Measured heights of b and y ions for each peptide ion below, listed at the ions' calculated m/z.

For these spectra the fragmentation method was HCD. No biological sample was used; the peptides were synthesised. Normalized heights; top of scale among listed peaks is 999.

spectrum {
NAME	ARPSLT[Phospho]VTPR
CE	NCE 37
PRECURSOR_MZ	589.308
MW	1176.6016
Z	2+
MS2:
175.119	599 = y1
228.146	999 = b2
272.172	749 = y2
373.219	230 = y3
412.230	90 = b4
472.288	330 = y4
525.314	150 = b5
}

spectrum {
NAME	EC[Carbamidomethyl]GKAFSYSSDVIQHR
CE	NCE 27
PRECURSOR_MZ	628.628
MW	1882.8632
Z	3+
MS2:
175.119	180 = y1
220.622	20 = y3^2
277.164	200 = y4^2
290.081	110 = b2
312.178	300 = y2
326.698	190 = y5^2
384.212	110 = y6^2
427.728	310 = y7^2
440.236	639 = y3
471.244	330 = y8^2
472.203	20 = b8^2
475.197	30 = b4
515.719	30 = b9^2
546.234	20 = b5
552.775	120 = y9^2
553.320	999 = y4
596.291	120 = y10^2
616.748	270 = b11^2
652.389	380 = y5
666.282	70 = b12^2
669.826	150 = y11^2
693.302	80 = b6
705.344	380 = y12^2
767.416	440 = y6
769.392	100 = y13^2
780.334	90 = b7
797.902	749 = y14^2
854.448	569 = y7
877.918	20 = y15^2
941.480	509 = y8
943.398	150 = b8
1104.543	100 = y9
1191.575	40 = y10
1232.489	200 = b11
1331.557	80 = b12
}

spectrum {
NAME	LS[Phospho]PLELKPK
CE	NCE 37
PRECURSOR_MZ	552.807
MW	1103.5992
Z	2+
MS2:
147.113	160 = y1
244.166	999 = y2
281.090	160 = b2
372.261	340 = y3
412.766	150 = y7^2
485.345	320 = y4
614.387	719 = y5
727.471	689 = y6
824.524	190 = y7
}

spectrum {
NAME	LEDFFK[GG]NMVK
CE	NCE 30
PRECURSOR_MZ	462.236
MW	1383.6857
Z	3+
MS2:
147.113	999 = y1
243.134	689 = b2
246.181	559 = y2
358.161	589 = b3
367.205	50 = y5^2
377.222	210 = y3
440.739	330 = y6^2
491.265	939 = y4
505.229	130 = b4
514.273	190 = y7^2
571.787	90 = y8^2
636.308	230 = y9^2
652.298	160 = b5
733.403	849 = y5
880.471	739 = y6
894.436	60 = b6
1027.539	150 = y7
}

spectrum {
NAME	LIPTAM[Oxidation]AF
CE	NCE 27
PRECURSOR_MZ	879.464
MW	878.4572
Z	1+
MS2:
227.175	10 = b2
384.159	70 = y3
455.196	50 = y4
496.313	30 = b5
556.244	20 = y5
643.348	40 = b6
653.296	999 = y6
714.385	50 = b7
766.380	20 = y7
}

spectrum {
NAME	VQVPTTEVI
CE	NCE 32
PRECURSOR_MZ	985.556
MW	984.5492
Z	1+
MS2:
228.134	829 = b2
231.170	110 = y2
327.203	300 = b3
461.261	50 = y4
659.361	999 = y6
755.393	200 = b7
758.429	200 = y7
854.462	70 = b8
}

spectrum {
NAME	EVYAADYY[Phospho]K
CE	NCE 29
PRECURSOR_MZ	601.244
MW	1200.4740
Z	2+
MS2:
147.113	50 = y1
229.118	240 = b2
390.142	230 = y2
392.182	50 = b3
463.219	10 = b4
487.189	90 = y7^2
553.206	270 = y3
668.233	430 = y4
739.270	999 = y5
810.307	659 = y6
973.370	759 = y7
1072.439	20 = y8
}

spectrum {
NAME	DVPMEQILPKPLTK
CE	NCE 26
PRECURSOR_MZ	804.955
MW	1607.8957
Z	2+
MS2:
147.113	10 = y1
215.103	20 = b2
248.160	20 = y2
312.155	20 = b3
458.297	70 = y4
572.238	10 = b5
583.861	30 = y10^2
683.445	180 = y6
697.907	999 = y12^2
700.297	20 = b6
747.442	40 = y13^2
796.529	100 = y7
813.381	40 = b7
909.613	50 = y8
926.465	40 = b8
1037.672	40 = y9
1166.714	30 = y10
1297.755	20 = y11
1394.808	30 = y12
}

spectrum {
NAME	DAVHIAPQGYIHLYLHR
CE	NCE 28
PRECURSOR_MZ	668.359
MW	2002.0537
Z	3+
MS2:
175.119	160 = y1
187.071	80 = b2
312.178	80 = y2
419.738	320 = y6^2
423.199	519 = b4
425.262	80 = y3
445.230	40 = b9^2
476.280	80 = y7^2
536.283	320 = b5
586.322	40 = y9^2
588.325	320 = y4
607.320	240 = b6
651.833	200 = b12^2
698.878	839 = y11^2
701.409	320 = y5
708.375	120 = b13^2
734.396	999 = y12^2
790.938	440 = y13^2
838.468	360 = y6
859.468	280 = y14^2
889.453	120 = b9
951.552	80 = y7
1052.516	120 = b10
1165.600	120 = b11
1171.637	80 = y9
}

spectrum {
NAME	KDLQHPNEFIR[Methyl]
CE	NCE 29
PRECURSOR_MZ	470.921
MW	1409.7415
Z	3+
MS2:
189.135	290 = y1
244.129	20 = b2
302.219	90 = y2
311.669	40 = b5^2
395.216	929 = y6^2
417.217	20 = b7^2
449.287	130 = y3
463.746	260 = y7^2
481.738	30 = b8^2
485.272	50 = b4
578.330	320 = y4
584.317	240 = y9^2
622.331	420 = b5
641.831	999 = y10^2
692.373	450 = y5
789.425	899 = y6
926.484	140 = y7
}

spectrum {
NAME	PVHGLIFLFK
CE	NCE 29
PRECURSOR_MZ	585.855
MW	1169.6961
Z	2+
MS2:
147.113	989 = y1
197.128	290 = b2
294.181	999 = y2
334.187	200 = b3
382.726	110 = b7^2
407.265	180 = y3
504.293	160 = b5
554.334	200 = y4
617.377	230 = b6
667.418	210 = y5
764.445	829 = b7
877.529	849 = b8
1024.598	380 = b9
}

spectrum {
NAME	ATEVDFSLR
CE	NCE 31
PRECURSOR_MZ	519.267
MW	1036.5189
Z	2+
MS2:
173.092	340 = b2
175.119	120 = y1
288.203	60 = y2
302.135	180 = b3
319.169	20 = y5^2
368.703	20 = y6^2
375.235	250 = y3
401.203	30 = b4
433.224	10 = y7^2
483.748	30 = y8^2
516.230	20 = b5
522.303	460 = y4
637.330	999 = y5
736.399	829 = y6
865.441	799 = y7
966.489	50 = y8
}

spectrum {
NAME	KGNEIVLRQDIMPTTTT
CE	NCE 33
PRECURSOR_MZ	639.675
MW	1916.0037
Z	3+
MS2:
120.066	480 = y1
186.124	40 = b2
221.113	270 = y2
322.161	30 = y3
429.209	50 = b4
520.261	70 = y5
542.293	50 = b5
577.320	589 = b10^2
633.862	480 = b11^2
641.362	40 = b6
699.382	999 = b12^2
747.909	80 = b13^2
798.432	200 = b14^2
848.956	100 = b15^2
1153.632	50 = b10
1266.716	40 = b11
1397.757	60 = b12
}

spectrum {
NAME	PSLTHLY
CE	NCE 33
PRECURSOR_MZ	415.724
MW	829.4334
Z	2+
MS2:
182.081	619 = y1
185.092	420 = b2
268.645	749 = b5^2
295.165	300 = y2
298.176	120 = b3
325.187	110 = b6^2
399.224	330 = b4
432.224	679 = y3
533.272	360 = y4
536.283	999 = b5
646.356	160 = y5
649.367	70 = b6
733.388	769 = y6
}